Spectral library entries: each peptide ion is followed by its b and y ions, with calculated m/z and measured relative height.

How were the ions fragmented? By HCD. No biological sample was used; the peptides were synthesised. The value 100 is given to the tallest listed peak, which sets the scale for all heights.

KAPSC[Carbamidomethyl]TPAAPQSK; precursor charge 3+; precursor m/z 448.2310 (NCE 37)
pic 147.113 intensité 4 y1
pic 192.616 intensité 1 b4++
pic 200.139 intensité 5 b2
pic 230.132 intensité 4 y4++
pic 234.145 intensité 19 y2
pic 272.631 intensité 1 b5++
pic 297.192 intensité 2 b3
pic 349.695 intensité 16 y7++
pic 362.203 intensité 8 y3
pic 384.224 intensité 7 b4
pic 400.219 intensité 1 y8++
pic 459.256 intensité 100 y4
pic 530.293 intensité 30 y5
pic 544.255 intensité 9 b5
pic 601.330 intensité 23 y6
pic 645.302 intensité 9 b6
pic 698.383 intensité 34 y7
pic 799.431 intensité 1 y8
pic 813.392 intensité 2 b8

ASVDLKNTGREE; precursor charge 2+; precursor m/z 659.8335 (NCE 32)
pic 148.060 intensité 1 y1
pic 159.076 intensité 17 b2
pic 258.145 intensité 2 b3
pic 277.103 intensité 1 y2
pic 373.172 intensité 45 b4
pic 415.224 intensité 3 b8++
pic 417.209 intensité 12 y7++
pic 433.204 intensité 2 y3
pic 473.751 intensité 24 y8++
pic 486.256 intensité 7 b5
pic 490.226 intensité 14 y4
pic 521.786 intensité 5 b10++
pic 531.265 intensité 25 y9++
pic 580.799 intensité 24 y10++
pic 586.307 intensité 7 b11++
pic 591.273 intensité 26 y5
pic 614.351 intensité 1 b6
pic 624.315 intensité 26 y11++
pic 705.316 intensité 100 y6
pic 728.394 intensité 5 b7
pic 829.441 intensité 2 b8
pic 833.411 intensité 74 y7
pic 886.463 intensité 1 b9
pic 946.495 intensité 34 y8
pic 1061.522 intensité 42 y9
pic 1160.591 intensité 7 y10
pic 1247.623 intensité 1 y11

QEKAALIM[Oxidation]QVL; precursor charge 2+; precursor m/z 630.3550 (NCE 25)
pic 132.102 intensité 6 y1
pic 231.170 intensité 18 y2
pic 258.108 intensité 6 b2
pic 359.229 intensité 11 y3
pic 377.727 intensité 2 b7++
pic 386.203 intensité 1 b3
pic 451.244 intensité 22 b8++
pic 457.241 intensité 3 b4
pic 506.264 intensité 48 y4
pic 515.273 intensité 100 b9++
pic 528.278 intensité 8 b5
pic 564.808 intensité 69 b10++
pic 619.348 intensité 8 y5
pic 641.362 intensité 13 b6
pic 732.432 intensité 3 y6
pic 754.446 intensité 25 b7
pic 803.470 intensité 1 y7
pic 901.481 intensité 22 b8
pic 1002.602 intensité 5 y9
pic 1029.540 intensité 21 b9
pic 1128.608 intensité 2 b10